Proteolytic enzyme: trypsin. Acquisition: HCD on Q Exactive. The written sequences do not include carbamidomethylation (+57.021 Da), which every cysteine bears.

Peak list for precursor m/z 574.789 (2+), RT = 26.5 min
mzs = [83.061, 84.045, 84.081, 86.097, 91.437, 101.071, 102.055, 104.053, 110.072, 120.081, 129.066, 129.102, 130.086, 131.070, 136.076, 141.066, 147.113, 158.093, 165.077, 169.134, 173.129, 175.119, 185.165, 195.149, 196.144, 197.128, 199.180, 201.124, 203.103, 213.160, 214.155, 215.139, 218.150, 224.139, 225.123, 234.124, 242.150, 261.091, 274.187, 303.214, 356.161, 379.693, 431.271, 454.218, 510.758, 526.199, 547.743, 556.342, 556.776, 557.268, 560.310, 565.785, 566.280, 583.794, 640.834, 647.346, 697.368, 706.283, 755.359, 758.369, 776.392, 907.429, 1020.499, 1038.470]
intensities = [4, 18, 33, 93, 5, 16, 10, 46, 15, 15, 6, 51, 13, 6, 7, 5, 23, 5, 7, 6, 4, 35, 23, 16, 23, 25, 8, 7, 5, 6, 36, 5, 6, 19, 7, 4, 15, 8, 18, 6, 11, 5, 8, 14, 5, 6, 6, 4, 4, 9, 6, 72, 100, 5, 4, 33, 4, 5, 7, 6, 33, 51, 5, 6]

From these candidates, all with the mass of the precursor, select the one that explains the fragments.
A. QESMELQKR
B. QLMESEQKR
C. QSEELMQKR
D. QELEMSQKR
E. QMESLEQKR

B: QLMESEQKR.

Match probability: 99%
Interpreted peaks:
mz,ion
84.045,E-H2O immonium
84.081,K-NH3 immonium
86.097,L/I immonium
101.071,a1
102.055,E immonium
104.053,M immonium
158.093,y1-NH3
175.119,y1
214.155,a2
224.139,b2-H2O
225.123,b2-NH3
242.150,b2
261.091,internal ME
303.214,y2
356.161,b3-NH3
379.693,y6-H2O²⁺
431.271,y3
454.218,y7²⁺
510.758,y8²⁺
560.310,y4
565.785,prec-H2O²⁺
566.280,prec-NH3²⁺
647.346,y5
758.369,y6-H2O
776.392,y6
907.429,y7